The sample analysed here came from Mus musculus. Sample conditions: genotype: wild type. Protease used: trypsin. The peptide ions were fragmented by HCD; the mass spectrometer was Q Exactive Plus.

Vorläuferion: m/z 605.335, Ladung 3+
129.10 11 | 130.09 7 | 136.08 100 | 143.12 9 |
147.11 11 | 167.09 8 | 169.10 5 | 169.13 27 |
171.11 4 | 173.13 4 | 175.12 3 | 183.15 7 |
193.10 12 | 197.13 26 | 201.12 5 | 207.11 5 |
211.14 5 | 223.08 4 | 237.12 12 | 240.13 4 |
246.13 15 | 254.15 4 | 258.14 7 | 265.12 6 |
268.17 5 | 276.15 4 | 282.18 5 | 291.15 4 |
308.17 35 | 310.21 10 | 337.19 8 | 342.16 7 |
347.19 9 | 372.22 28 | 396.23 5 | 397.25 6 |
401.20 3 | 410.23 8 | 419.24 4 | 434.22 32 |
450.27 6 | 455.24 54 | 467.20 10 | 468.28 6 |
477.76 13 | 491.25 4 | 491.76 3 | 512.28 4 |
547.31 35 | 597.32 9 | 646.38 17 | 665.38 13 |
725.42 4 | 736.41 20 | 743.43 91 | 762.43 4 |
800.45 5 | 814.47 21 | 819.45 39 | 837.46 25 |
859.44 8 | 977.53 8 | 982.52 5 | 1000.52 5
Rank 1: (+57.02)-IHFPLATYAPVISAEK (70%); alternatively IH(+57.02)FPLATYAPVISAEK (20%)
Peak identities (top candidate):
136.08: imm(Y)
743.43: y7
455.24: b3
819.45: b7-H2O
308.17: b2
547.31: y5
434.22: y4
372.22: y7 2+
169.13: int PV-CO
197.13: int PV
837.46: b7
814.47: y8
736.41: b6
646.38: y6
665.38: b5
237.12: int TY-CO
129.10: y1-H2O
147.11: y1
310.21: int PVI
347.19: y3
597.32: int PVISAE
143.12: a1
410.23: b7-H2O 2+
977.53: y9
258.14: y2-H2O
183.15: int PL-CO
130.09: y1-NH3
265.12: int TY
468.28: int PVISA
397.25: int PVIS
1000.52: b8
201.12: int IS
982.52: b8-H2O
169.10: int AP
211.14: int PL
282.18: int PLA
268.17: int APV
276.15: y2
173.13: int IS-CO
171.11: b1
725.42: y7-H2O
419.24: b7 2+
491.76: b8-H2O 2+
401.20: int ISAE